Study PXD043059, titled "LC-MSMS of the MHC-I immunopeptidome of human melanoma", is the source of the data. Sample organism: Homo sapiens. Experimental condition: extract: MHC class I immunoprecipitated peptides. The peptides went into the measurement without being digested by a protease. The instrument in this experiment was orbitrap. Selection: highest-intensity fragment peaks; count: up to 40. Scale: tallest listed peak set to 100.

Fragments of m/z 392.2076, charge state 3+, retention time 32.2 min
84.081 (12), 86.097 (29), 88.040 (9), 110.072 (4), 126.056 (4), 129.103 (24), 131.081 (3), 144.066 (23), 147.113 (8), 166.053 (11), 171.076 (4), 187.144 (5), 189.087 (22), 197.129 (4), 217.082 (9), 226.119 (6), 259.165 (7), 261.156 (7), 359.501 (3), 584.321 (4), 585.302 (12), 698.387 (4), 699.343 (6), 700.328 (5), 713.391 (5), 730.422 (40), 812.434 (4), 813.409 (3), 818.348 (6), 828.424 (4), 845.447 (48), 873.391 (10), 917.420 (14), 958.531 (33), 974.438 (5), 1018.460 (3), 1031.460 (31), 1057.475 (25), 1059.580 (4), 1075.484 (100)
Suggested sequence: DTIDERAINK - 99%
Modifications: none; Calculated mass: 1173.5990 Da; Mass error: +1.7 ppm; Backbone bonds with an ion: 6 of 9; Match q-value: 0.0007; Measured neutral mass: 1173.601 Da
Interpreted peaks: 84.081 is K-NH3 immonium, 86.097 is L/I immonium, 88.040 is a(1), 129.103 is y(1)-H2O, 131.081 is y(2)(2+), 147.113 is y(1), 189.087 is a(2), 217.082 is b(2), 261.156 is y(2), 713.391 is y(6)-NH3, 730.422 is y(6), 828.424 is y(7)-NH3, 845.447 is y(7), 958.531 is y(8), 1059.580 is y(9)